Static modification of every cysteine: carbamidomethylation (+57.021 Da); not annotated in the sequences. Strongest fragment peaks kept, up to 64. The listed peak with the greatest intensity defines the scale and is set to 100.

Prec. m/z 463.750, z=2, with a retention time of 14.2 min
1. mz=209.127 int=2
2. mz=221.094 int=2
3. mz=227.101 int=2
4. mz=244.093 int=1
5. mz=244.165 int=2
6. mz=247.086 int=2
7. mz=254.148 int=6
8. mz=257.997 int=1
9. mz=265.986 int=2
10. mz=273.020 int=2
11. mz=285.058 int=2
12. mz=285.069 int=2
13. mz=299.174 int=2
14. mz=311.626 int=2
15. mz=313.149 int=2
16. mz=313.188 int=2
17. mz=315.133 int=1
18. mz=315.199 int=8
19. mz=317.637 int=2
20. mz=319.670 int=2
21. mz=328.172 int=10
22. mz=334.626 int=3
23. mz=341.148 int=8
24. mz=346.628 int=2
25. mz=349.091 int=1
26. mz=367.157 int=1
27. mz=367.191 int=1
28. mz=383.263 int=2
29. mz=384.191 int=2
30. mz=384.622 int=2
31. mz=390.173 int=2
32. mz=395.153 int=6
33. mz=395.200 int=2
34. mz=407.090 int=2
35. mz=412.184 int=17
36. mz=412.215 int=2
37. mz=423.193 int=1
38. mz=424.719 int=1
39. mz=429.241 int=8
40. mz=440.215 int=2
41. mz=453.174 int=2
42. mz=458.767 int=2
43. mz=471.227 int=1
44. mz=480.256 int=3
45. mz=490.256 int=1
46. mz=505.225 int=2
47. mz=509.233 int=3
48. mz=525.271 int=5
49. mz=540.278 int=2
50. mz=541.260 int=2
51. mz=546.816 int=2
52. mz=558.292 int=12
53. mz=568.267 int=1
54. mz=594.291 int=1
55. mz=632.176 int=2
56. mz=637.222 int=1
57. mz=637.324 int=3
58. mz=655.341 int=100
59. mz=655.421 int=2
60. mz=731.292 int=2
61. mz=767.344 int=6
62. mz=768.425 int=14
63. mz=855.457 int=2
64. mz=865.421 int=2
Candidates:
* ASLPENAPK - very high
Mods: none
Formula: C40H67N11O14
Monoisotopic mass: 925.4869 Da
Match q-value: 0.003
Protein match: Large ribosomal subunit protein uL3 (rplC, Q57CQ8)
Position in protein: 210-218
Observed mass: 925.485 Da
Labelled peaks:
y6 655.341
internal PENA 412.184
y7 768.425
y5 558.292
y6^2+ 328.172
y4 429.241
y3 315.199
b3-H2O 254.148
y6-H2O 637.324
internal PENAP 509.233
y5-NH3 541.260
y4-NH3 412.215
y8 855.457
internal PE 227.101
y2 244.165
y5-H2O 540.278
internal EN 244.093
b6-H2O 594.291

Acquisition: Organism of origin: Brucella abortus. Conditions of this sample: material: cell lysate; extract: Strep-tag affinity pull-down of MpcA (MagStrep XT beads). The proteins underwent trypsin digestion. Measurements were performed with timsTOF Pro as the instrument.